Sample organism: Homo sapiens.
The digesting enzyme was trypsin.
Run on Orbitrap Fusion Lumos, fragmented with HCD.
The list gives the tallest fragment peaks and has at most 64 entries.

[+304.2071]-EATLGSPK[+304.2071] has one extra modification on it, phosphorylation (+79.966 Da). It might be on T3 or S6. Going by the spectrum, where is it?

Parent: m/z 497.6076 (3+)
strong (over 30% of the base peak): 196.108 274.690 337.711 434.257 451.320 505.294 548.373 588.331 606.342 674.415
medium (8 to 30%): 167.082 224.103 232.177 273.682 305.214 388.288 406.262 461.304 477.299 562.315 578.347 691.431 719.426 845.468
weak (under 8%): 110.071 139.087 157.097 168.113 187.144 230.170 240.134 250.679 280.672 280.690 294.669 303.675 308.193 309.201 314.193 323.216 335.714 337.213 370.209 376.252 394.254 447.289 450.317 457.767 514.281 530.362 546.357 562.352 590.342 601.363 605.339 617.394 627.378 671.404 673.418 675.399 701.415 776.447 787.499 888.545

S6 is the site: [+304.2071]-EATLGS[+79.9663]PK[+304.2071]. b3 at 606.342, b4 at 719.426 and b5 at 776.447 will fit S6 but will not fit T3.

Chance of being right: 99%
Peak assignments:
  274.690 y2 2+
  305.214 tag ion
  309.201 y3-H3PO4 2+
  337.711 y4-H3PO4 2+
  394.254 y5-H3PO4 2+
  406.262 a1
  434.257 b1
  451.320 y1
  477.299 a2
  505.294 b2
  530.362 y2-H2O
  548.373 y2
  578.347 a3
  588.331 b3-H2O
  606.342 b3
  617.394 y3-H3PO4
  674.415 y4-H3PO4
  691.431 a4
  701.415 b4-H2O
  719.426 b4
  776.447 b5
  787.499 y5-H3PO4
  845.468 b6-H3PO4
  888.545 y6-H3PO4